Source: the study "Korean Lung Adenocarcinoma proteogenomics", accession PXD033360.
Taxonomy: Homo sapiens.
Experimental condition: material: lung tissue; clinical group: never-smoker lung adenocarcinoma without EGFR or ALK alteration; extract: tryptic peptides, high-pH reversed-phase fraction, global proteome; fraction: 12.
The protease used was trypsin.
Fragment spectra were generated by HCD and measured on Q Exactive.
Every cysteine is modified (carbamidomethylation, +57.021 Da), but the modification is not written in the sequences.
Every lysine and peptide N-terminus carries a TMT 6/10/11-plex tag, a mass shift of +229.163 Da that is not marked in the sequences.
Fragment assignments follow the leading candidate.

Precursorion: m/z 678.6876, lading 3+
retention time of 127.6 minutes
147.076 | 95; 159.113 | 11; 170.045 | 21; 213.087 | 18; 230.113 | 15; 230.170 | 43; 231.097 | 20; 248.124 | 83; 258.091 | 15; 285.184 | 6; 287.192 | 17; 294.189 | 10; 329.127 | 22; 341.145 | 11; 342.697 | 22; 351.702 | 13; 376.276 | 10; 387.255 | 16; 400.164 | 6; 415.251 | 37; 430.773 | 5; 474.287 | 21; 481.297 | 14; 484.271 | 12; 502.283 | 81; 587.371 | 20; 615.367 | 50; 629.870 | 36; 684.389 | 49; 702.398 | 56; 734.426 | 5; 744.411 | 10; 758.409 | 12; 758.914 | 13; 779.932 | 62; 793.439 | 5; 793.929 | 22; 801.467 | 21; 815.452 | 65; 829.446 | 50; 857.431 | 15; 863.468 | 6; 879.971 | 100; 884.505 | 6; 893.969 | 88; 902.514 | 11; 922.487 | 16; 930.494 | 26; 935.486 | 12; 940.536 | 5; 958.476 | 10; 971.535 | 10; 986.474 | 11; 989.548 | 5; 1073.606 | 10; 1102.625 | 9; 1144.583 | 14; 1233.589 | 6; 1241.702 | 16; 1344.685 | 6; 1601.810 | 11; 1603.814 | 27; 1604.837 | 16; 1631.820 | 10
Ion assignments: 147.076 -> y1 +Q, 248.124 -> y2 +T, 1233.589 -> y11, 287.192 -> b1 +G, 415.251 -> b2 +Q, 502.283 -> b3 +S, 615.367 -> b4 +I, 702.398 -> b5 +S, 801.467 -> b6 +V, 902.514 -> b7 +T, 989.548 -> b8 +S, 1102.625 -> b9 +I, 629.870 -> b10++ +R, 758.409 -> b12++ +PC, 793.929 -> b13++ +A, 829.446 -> b14++ +A, 893.969 -> b15++ +E, 230.113 -> y2-H2O, 231.097 -> y2-NH3, 484.271 -> b3-H2O, 684.389 -> b5-H2O, 884.505 -> b7-H2O, 971.535 -> b8-H2O, 1241.702 -> b10-NH3, 935.486 -> b16-H2O++, 387.255 -> a2, 474.287 -> a3, 587.371 -> a4, 258.091 -> int PC, 329.127 -> int PCA, 400.164 -> int PCAA, 230.170 -> cleaved tag, 758.914 -> b12++ M+1
Candidates, best first:
  GQSISVTSIRPCAAETQ, probability 99%
Monoisotopic mass: 2033.0414 Da | Bonds covered: 15 of 16 | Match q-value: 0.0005 | Protein match: Complement component C7 (C7, P10643) | Location: 827-843 | Protein's organism: Homo sapiens